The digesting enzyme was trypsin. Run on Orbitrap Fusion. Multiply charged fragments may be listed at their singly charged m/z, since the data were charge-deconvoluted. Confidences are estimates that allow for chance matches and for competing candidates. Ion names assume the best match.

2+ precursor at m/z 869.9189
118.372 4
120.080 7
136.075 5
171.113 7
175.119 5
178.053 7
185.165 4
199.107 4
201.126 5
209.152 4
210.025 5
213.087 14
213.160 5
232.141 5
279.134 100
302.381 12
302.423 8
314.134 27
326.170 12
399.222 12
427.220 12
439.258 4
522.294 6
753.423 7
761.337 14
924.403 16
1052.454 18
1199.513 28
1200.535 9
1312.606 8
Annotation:
y1 +R	175.119
y2 +G	232.141
y7	761.337
y8 +Y	924.403
y9 +Q	1052.454
y10 +F	1199.513
y11 +L	1312.606
b2 +TP	199.107
b3 +D	314.134
b4 +L	427.220
b5-18	522.294
a2	171.113
a4	399.222
internal PD	213.087
internal PDL	326.170
immonium F	120.080
immonium Y	136.075
Leading candidate: TPDLLFQYAEEAEGR [99%]
PTMs: none | Molecular formula: C77H115N19O27 | Calculated monoisotopic mass: 1737.8210 Da | Precursor mass error: +1.3 ppm | Explained intensity: 53% | Backbone bonds with an ion: 9 of 14 | Observed mass: 1737.823 Da | Order taken from the database: T1-P2, A9-E13